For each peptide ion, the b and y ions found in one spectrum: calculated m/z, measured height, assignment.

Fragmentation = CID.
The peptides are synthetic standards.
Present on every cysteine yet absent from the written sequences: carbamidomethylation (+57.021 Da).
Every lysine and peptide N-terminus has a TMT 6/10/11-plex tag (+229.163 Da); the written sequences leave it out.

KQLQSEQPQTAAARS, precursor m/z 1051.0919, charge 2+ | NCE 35
333.188;2(y3)  404.225;6(y4)  475.262;7(y5)  576.310;10(y6)  587.428;49(b1)  637.310;1(y12(2+))  650.885;27(b7(2+))  699.411;7(b8(2+))
704.369;3(y7)  715.487;45(b2)  757.882;2(y14(2+))  763.441;20(b9(2+))  801.421;95(y8)  813.964;12(b10(2+))  828.571;30(b3)  849.483;20(b11(2+))
885.002;28(b12(2+))  920.520;11(b13(2+))  929.480;75(y9)  956.629;60(b4)  998.571;96(b14(2+))  1043.661;4(b5)  1058.522;8(y10)  1145.555;55(y11)
1172.704;75(b6)  1273.613;29(y12)  1300.763;100(b7)  1386.697;22(y13)  1397.815;2(b8)  1514.756;24(y14)  1525.874;11(b9)  1626.922;4(b10)
1697.959;4(b11)  1768.996;3(b12)  1840.033;4(b13)

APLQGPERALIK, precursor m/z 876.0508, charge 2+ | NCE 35
301.207;19(b1)  376.276;24(y1)  398.260;1(b2)  489.360;7(y2)  511.344;6(b3)  528.342;3(y7(2+))  539.814;3(b8(2+))  556.853;2(y8(2+))
602.444;5(y3)  620.882;5(y9(2+))  631.875;15(b10(2+))  639.403;13(b4)  673.481;8(y4)  688.417;9(b11(2+))  696.424;8(b5)  725.951;100(y11(2+))
793.477;4(b6)  829.582;27(y5)  922.520;19(b7)  1055.677;9(y7)  1078.621;4(b8)  1112.699;21(y8)  1149.658;3(b9)  1240.757;2(y9)
1262.742;5(b10)  1353.842;2(y10)  1375.826;24(b11)  1450.894;65(y11)

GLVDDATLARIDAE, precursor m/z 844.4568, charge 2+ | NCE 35
287.192;8(b1)  400.276;16(b2)  499.344;15(b3)  537.775;2(y10(2+))  595.288;2(y11(2+))  614.371;74(b4)  621.356;2(b10(2+))  644.823;3(y12(2+))
674.347;5(y6)  677.898;6(b11(2+))  729.398;100(b5)  735.412;24(b12(2+))  770.930;5(b13(2+))  787.431;5(y7)  800.435;56(b6)  888.479;3(y8)
901.483;2(b7)  959.516;84(y9)  1014.567;13(b8)  1074.543;61(y10)  1189.570;15(y11)  1241.705;3(b10)  1288.638;13(y12)  1401.722;3(y13)

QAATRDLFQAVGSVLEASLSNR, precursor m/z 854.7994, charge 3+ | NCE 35
289.162;2(y2)  358.229;12(b1)  376.194;14(y3)  379.230;4(b5(2+))  388.698;3(y7(2+))  429.266;7(b2)  436.743;26(b6(2+))  489.278;7(y4)
493.285;3(b7(2+))  500.303;5(b3)  566.801;9(y11(2+))  576.310;18(y5)  601.351;5(b4)  630.849;45(b9(2+))  647.347;50(y6)  666.367;100(b10(2+))
715.884;59(y14(2+))  744.412;44(b12(2+))  757.452;2(b5)  776.390;38(y7)  787.928;64(b13(2+))  789.418;7(y15(2+))  837.462;39(b14(2+))  845.960;3(y16(2+))
872.479;10(b6)  889.474;56(y8)  894.004;42(b15(2+))  903.473;1(y17(2+))  958.526;69(b16(2+))  981.524;1(y18(2+))  985.563;8(b7)  988.542;18(y9)
994.044;18(b17(2+))  1032.048;5(y19(2+))  1037.560;14(b18(2+))  1067.566;7(y20(2+))  1075.574;21(y10)  1094.102;11(b19(2+))  1103.085;38(y21(2+))  1132.596;80(y11)
1137.618;4(b20(2+))  1194.640;19(b21(2+))  1231.664;23(y12)  1260.690;7(b9)  1302.701;15(y13)  1331.727;9(b10)  1430.795;13(b11)  1487.817;2(b12)
1574.849;1(b13)  1577.828;3(y15)  1673.917;3(b14)  1690.912;8(y16)  1805.939;1(y17)

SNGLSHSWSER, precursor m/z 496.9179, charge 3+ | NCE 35
175.119;20(y1)  391.194;20(y3)  401.186;48(y6(2+))  413.224;32(b6(2+))  431.245;4(b2)  444.702;32(y7(2+))  456.740;52(b7(2+))  488.267;60(b3)
549.780;8(b8(2+))  577.273;52(y4)  586.776;16(y10(2+))  593.296;8(b9(2+))  601.351;52(b4)  657.817;28(b10(2+))  664.305;100(y5)  688.383;64(b5)
801.364;16(y6)  888.396;8(y7)

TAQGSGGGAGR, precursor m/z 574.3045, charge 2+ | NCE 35
175.119;10(y1)  209.114;3(y5(2+))  232.140;3(y2)  303.178;20(y3)  331.218;39(b1)  360.199;6(y4)  402.255;36(b2)  409.199;3(y10(2+))
417.220;9(y5)  474.242;15(y6)  530.314;48(b3)  561.274;14(y7)  587.335;17(b4)  618.295;47(y8)  674.367;24(b5)  731.389;22(b6)
746.354;40(y9)  788.410;21(b7)  817.391;100(y10)  845.431;32(b8)  916.469;47(b9)  973.490;49(b10)

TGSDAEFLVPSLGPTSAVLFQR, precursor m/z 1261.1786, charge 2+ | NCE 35
590.298;18(b4)  661.335;2(b5)  662.398;1(y5)  790.378;13(b6)  820.468;1(y7)  937.446;19(b7)  1018.568;5(y9)  1050.531;43(b8)
1075.589;13(y10)  1149.599;74(b9)  1188.674;3(y11)  1275.706;3(y12)  1333.684;1(b11)  1372.758;100(y13)  1446.768;1(b12)  1471.827;16(y14)
1503.789;1(b13)  1584.911;7(y15)  1731.979;6(y16)  1932.059;8(y18)

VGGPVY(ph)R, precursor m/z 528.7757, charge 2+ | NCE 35
175.119;26(y1)  329.239;41(b1)  364.660;1(y6(2+))  386.260;24(b2)  418.149;14(y2)  443.282;26(b3)  517.217;20(y3)  540.334;2(b4)
614.270;21(y4)  639.403;68(b5)  671.291;29(y5)  728.313;100(y6)  882.432;43(b6)

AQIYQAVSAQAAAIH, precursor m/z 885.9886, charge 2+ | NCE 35
269.161;2(y2)  301.207;2(b1)  340.198;3(y3)  411.235;3(y4)  429.266;6(b2)  482.272;4(y5)  542.350;7(b3)  671.859;7(y13(2+))
681.368;100(y7)  705.413;7(b4)  768.400;5(y8)  833.472;12(b5)  867.468;2(y9)  904.509;15(b6)  938.505;2(y10)  1003.577;38(b7)
1090.609;7(b8)  1161.646;7(b9)  1229.627;4(y12)  1289.705;8(b10)  1342.711;2(y13)  1360.742;8(b11)  1431.779;8(b12)  1470.770;1(y14)
1502.816;17(b13)  1615.901;18(b14)

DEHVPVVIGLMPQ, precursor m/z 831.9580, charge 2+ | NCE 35
244.129;12(y2)  345.197;2(b1)  375.170;5(y3)  453.748;3(b6(2+))  503.282;7(b7(2+))  545.275;2(y5)  559.824;9(b8(2+))  588.335;50(b9(2+))
611.299;2(b3)  644.877;100(b10(2+))  658.359;5(y6)  710.367;88(b4)  757.428;1(y7)  758.923;4(b12(2+))  906.488;4(b6)  953.549;8(y9)
1005.557;9(b7)  1118.641;13(b8)  1175.662;2(b9)  1288.746;11(b10)  1318.719;1(y12)  1419.787;49(b11)